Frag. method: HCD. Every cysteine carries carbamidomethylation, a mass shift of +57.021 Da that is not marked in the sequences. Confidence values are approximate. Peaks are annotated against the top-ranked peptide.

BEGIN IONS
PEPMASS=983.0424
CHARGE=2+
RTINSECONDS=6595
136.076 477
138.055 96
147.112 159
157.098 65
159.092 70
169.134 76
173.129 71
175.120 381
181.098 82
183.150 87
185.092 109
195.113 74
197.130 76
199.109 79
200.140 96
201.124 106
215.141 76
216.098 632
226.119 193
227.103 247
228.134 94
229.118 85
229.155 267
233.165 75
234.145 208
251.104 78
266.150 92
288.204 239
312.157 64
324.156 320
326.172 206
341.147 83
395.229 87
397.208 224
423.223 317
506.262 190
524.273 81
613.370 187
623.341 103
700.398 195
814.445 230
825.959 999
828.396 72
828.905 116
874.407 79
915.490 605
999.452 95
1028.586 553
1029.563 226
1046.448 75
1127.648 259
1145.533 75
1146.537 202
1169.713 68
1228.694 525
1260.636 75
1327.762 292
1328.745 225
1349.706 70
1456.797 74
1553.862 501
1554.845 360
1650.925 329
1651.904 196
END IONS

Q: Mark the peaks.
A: 175.120 -> y1, 288.204 -> y2, 613.370 -> y5, 700.398 -> y6, 814.445 -> y7, 915.490 -> y8, 1028.586 -> y9, 1127.648 -> y10, 1228.694 -> y11, 1327.762 -> y12, 1456.797 -> y13, 1553.862 -> y14, 1650.925 -> y15, 825.959 -> y15(2+), 216.098 -> b2, 157.098 -> internal SP-CO, 169.134 -> internal VP-CO, 173.129 -> internal VT-CO, 185.092 -> internal SP, 195.113 -> internal PP, 197.130 -> internal VP, 199.109 -> internal PE-CO, 201.124 -> internal VT, 215.141 -> internal LT, 227.103 -> internal PE, 229.118 -> internal EV, 324.156 -> internal PPE, 326.172 -> internal PEV, 423.223 -> internal VPPE, 524.273 -> internal PPEVT, 623.341 -> internal PPEVTV

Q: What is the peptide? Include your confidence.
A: TNVPPEVTVLTNSPVELR [0.90]

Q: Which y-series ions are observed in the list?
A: y1, y2, y5, y6, y7, y8, y9, y10, y11, y12, y13, y14 and y15.

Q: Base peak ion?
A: That peak, m/z 825.959, is y15(2+): the last 15 residues (PPEVTVLTNSPVELR), charge 2+.